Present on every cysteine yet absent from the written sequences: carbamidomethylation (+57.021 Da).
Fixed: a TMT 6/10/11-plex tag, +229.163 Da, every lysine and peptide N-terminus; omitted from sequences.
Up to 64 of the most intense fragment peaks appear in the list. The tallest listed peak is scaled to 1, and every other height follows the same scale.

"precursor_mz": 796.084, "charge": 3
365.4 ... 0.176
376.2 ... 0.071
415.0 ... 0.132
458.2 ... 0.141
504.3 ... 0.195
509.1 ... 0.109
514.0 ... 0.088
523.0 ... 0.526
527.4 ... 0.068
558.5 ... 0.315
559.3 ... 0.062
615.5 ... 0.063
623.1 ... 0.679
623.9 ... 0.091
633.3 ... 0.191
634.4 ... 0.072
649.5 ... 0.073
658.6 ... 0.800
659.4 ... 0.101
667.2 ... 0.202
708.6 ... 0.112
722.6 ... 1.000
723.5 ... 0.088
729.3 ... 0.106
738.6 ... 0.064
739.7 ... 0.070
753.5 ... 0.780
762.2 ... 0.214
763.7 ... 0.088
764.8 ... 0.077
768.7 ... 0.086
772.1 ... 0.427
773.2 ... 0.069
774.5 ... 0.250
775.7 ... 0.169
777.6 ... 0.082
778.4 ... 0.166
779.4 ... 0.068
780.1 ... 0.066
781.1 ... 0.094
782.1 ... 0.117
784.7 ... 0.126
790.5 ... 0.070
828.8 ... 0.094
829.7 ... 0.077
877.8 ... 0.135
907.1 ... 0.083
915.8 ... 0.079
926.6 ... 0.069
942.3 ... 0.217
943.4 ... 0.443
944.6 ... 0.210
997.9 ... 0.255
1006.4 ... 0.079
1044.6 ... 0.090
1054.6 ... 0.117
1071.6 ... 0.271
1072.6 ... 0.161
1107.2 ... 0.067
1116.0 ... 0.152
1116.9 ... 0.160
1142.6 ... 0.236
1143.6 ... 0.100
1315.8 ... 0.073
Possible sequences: {"KAAVSEAEAQFYEQNSR": 0.99}
Mods: only the fixed ones
Calculated monoisotopic mass: 2385.2330 Da
Share of listed intensity explained: 58%
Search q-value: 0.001
Species: Mus musculus
Residues the ladder does not order: K1-A3, F11-Y12, N15-R17
Labelled peaks: b3^2 at 365.4 | y3 at 376.2 | b4^2 at 415.0 | b5^2 at 458.2 | y4 at 504.3 | b6^2 at 523.0 | y8-18^2 at 527.4 | b7^2 at 558.5 | b8^2 at 623.1 | y5 at 633.3 | y5+i at 634.4 | b9-18^2 at 649.5 | b9^2 at 658.6 | b10^2 at 722.6 | y6-18 at 778.4 | y13^2 at 780.1 | prec-18^3 at 790.5 | b12^2 at 877.8 | b5 at 915.8 | b13^2 at 942.3 | y7 at 943.4 | y7+i at 944.6 | b6 at 1044.6 | y8 at 1071.6 | y8+i at 1072.6 | y9 at 1142.6 | y9+i at 1143.6 | b9 at 1315.8

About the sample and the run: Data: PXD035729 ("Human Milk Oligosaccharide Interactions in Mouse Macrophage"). Source organism: Mus musculus. Proteolytic enzyme: trypsin. Frag. method: CID. MS2 resolution: low (0.5 m/z tolerance).